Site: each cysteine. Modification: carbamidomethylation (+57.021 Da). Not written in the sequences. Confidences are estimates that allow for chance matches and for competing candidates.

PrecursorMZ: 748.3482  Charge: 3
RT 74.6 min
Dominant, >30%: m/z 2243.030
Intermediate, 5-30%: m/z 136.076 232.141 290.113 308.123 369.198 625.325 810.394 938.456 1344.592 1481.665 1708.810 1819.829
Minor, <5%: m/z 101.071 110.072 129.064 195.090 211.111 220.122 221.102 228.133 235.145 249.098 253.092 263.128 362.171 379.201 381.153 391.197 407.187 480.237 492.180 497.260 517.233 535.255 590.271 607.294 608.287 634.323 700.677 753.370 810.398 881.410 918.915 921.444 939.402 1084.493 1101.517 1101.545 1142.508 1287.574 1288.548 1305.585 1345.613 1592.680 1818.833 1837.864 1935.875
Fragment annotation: {"y2": 232.141, "y3": 369.198, "y4": 497.260, "y5": 625.325, "y6": 753.370, "y7": 810.398, "y9": 938.456, "y10": 1101.517, "y12": 1287.574, "y13": 1344.592, "y14": 1481.665, "y16": 1708.810, "y17(2+)": 918.915, "b3": 308.123, "b4": 407.187, "b5": 535.255, "b6": 634.323, "b11": 1142.508, "b12": 1305.585, "y4-17": 480.237, "y5-17": 608.287, "y9-17": 921.444, "y10-17": 1084.493, "y15-17": 1592.680, "y17-17": 1819.829, "b3-18": 290.113, "b5-18": 517.233, "b8-18": 881.410, "b12-17": 1288.548, "p": 2243.030, "int. HG": 195.090, "int. VQ": 228.133, "int. HGGQ[Deamidated]": 381.153, "int. YVQ": 391.197, "imm(Q)": 101.071, "imm(H)": 110.072, "imm(Y)": 136.076}
Best match: GSYVQVQHGGQ[Deamidated]YGAGQQQHGR, good
Mods: deamidation on Q11; Error: -1.6 ppm; Matched intensity: 82%; Bonds covered: 15 of 20; Precursor neutral mass: 2242.023 Da; Residues whose order the peaks leave open: G1-Y3, G10-Q11, G13-A14, G20-R21

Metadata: Sample conditions: organism: Hordeum vulgare; material: seed embryo; extract: phosphopeptide enrichment (HAMMOC). Protease used: trypsin. Instrument used: TripleTOF 5600.